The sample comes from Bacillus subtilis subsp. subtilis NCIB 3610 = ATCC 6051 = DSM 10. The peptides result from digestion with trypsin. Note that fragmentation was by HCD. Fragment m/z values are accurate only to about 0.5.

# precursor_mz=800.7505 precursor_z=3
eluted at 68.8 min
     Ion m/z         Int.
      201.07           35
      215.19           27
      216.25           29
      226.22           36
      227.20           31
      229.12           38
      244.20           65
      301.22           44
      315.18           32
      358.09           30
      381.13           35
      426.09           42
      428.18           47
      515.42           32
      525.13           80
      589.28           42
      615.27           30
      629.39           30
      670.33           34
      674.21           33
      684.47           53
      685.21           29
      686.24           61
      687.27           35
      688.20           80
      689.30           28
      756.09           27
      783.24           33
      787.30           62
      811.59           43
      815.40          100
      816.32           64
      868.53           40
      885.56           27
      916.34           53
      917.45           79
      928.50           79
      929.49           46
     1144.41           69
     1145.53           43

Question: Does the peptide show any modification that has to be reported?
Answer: Nope.

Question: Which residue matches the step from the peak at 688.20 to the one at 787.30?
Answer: The two peaks differ by 99.10; this matches valine (V), residue mass 99.07.

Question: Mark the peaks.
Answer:
226.22  b2 or y2-H2O
244.20  y2
301.22  y3
589.28  b5
615.27  y6
686.24  y7 or y13²⁺
688.20  b6
689.30  b6 13C
787.30  b7
815.40  y8
816.32  y8 13C
916.34  b8
928.50  y9
929.49  y9 13C
1144.41  b10
1145.53  b10 13C

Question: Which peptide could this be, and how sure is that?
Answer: PQFTDVVEIDLSQIEANLSGPK, firm, 99%

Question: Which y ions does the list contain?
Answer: y2, y3, y6, y8 and y9.

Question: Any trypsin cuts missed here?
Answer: None present.